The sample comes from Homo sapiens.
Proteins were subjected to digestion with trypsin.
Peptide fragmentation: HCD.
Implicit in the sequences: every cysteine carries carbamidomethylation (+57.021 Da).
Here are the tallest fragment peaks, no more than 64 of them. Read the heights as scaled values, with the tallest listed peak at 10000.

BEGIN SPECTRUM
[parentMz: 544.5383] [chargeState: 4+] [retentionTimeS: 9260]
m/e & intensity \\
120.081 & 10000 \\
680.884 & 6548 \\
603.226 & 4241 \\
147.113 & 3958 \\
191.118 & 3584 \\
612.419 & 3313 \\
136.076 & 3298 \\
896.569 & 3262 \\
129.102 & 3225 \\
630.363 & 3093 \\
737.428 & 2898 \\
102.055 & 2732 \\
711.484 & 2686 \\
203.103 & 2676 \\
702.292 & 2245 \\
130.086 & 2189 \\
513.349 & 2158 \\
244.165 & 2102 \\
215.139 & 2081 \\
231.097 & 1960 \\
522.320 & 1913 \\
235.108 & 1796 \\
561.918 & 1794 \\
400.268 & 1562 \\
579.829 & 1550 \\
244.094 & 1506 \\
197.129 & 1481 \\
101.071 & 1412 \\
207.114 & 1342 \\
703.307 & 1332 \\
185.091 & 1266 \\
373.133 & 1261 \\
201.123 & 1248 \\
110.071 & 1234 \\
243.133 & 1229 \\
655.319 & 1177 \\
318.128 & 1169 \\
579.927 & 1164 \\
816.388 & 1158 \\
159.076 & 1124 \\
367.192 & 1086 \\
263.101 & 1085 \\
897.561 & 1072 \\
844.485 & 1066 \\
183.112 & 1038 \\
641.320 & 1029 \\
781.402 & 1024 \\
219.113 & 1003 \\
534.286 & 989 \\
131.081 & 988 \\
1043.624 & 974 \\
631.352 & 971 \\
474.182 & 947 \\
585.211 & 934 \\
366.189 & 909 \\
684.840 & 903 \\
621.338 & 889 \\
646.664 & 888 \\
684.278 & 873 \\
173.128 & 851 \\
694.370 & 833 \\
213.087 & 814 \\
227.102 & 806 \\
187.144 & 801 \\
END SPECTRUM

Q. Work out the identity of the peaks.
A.
  101.07 immonium Q
  102.06 immonium E
  120.08 immonium F
  129.10 y1-H2O+
  130.09 y1-NH3+
  147.11 y1+
  187.14 int IT-CO
  197.13 int IT-H2O
  203.10 a2+
  213.09 b2-H2O+
  215.14 int IT
  231.10 b2+
  235.11 int DF-CO
  244.09 int DQ
  244.17 y2+
  263.10 int DF
  318.13 a3+
  373.13 int EDQ
  400.27 y3+
  474.18 b4+
  513.35 y4+
  522.32 y9++
  579.83 y10++
  585.21 b5-H2O+
  603.23 b5+
  612.42 y5+
  630.36 y11++
  680.88 y12++
  684.28 b6-H2O+
  702.29 b6+
  711.48 y6+
  737.43 y13++
  896.57 y8+
  1043.62 y9+

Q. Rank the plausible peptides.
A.
- TEDQEVITTDFGQVVLRPK - 0.99

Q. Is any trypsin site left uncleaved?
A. Missed cleavages: none.

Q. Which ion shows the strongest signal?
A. The ion at m/z 120.081 is immonium F, corresponding to the immonium ion of phenylalanine.

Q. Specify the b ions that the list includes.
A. b2, b4, b5 and b6.